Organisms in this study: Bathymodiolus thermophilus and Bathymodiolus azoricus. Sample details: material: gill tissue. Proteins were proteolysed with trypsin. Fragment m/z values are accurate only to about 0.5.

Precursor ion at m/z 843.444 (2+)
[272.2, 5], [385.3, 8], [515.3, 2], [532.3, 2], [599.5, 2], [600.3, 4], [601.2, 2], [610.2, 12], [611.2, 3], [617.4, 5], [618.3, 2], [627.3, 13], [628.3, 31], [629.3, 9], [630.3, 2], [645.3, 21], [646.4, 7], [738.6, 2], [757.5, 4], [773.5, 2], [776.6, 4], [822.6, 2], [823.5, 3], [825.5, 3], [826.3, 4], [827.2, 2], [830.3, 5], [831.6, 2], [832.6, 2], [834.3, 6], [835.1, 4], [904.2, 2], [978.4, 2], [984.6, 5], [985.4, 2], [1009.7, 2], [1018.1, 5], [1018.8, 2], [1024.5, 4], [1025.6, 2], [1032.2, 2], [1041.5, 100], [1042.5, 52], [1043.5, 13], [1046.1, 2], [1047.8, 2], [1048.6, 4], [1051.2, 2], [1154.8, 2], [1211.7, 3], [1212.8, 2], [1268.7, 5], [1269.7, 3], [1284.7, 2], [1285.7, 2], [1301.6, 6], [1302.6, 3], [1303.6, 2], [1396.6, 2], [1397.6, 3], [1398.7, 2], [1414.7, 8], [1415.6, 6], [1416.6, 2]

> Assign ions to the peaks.
272.2: y2 | 385.3: y3 | 532.3: b6 | 617.4: a7 | 627.3: b7-18 | 628.3: b7-17 | 629.3: b7-17 iso1 | 645.3: b7 or y5 | 757.5: y14(2+) | 773.5: y6 | 1041.5: y9 | 1042.5: y9 iso1 | 1154.8: y10 | 1211.7: y11 | 1212.8: y11 iso1 | 1268.7: y12 | 1269.7: y12 iso1 | 1284.7: b13-17 | 1285.7: b13-17 iso1 | 1301.6: b13 | 1302.6: b13 iso1 | 1397.6: b14-17 | 1398.7: b14-17 iso1 | 1414.7: b14 | 1415.6: b14 iso1

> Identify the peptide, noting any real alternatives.
ATNMGGIPNGQFILPR, confident, 99%

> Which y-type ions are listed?
y2, y3, y6, y9, y10, y11, y12 and y14.

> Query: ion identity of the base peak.
The peak at m/z 1041.5 is assigned to y9, which represents the last 9 residues (PNGQFILPR), charge 1+.

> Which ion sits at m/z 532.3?
m/z 532.3, ion b6, the first 6 residues (ATNMGG), charge 1+.

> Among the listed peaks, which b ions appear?
b6, b13 and b14.